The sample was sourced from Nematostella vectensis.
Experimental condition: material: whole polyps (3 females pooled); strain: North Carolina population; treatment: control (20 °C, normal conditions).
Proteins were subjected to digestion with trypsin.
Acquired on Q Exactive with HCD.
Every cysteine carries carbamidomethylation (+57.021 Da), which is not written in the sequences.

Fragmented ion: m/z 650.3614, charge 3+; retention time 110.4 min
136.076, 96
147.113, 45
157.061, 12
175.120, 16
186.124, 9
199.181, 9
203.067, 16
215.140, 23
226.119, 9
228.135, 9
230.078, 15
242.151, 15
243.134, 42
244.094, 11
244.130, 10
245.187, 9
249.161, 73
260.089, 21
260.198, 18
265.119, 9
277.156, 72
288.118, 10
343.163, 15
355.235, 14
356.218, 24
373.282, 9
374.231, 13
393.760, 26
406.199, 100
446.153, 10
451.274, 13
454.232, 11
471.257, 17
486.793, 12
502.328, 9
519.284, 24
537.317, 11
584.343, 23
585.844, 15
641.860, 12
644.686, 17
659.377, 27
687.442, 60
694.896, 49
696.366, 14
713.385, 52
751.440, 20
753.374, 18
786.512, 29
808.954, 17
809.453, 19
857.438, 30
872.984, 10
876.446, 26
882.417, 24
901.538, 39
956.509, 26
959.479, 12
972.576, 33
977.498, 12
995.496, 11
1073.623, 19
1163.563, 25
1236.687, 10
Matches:
* KDNLIEYTADVGKELLK, probability 0.99
Calculated monoisotopic mass: 1948.0517 Da | Matched intensity: 62% | Measured neutral mass: 1948.062 Da | Order not shown by the fragments: K1-D2, N3-L4, G12-K13
Annotation: 136.08 (imm. Y); 147.11 (y1); 186.12 (GK internal); 215.14 (IE-CO internal); 226.12 (b2-H2O); 228.14 (NL internal); 230.08 (DN internal); 243.13 (IE internal); 244.13 (b2); 260.20 (y2); 265.12 (YT internal); 288.12 (TAD internal); 343.16 (DNL internal); 356.22 (LIE internal); 373.28 (y3); 393.76 (y7(2+)); 406.20 (IEY internal); 451.27 (y8(2+)); 454.23 (b4-NH3); 471.26 (b4); 486.79 (y9(2+)); 502.33 (y4); 519.28 (LIEY internal); 537.32 (y10(2+)); 584.34 (b5); 644.69 (parent-NH3(3+)); 687.44 (y6); 696.37 (b6-NH3); 713.39 (b6); 786.51 (y7); 876.45 (b7); 901.54 (y8); 959.48 (b8-H2O); 972.58 (y9); 977.50 (b8); 1073.62 (y10); 1163.56 (b10); 1236.69 (y11)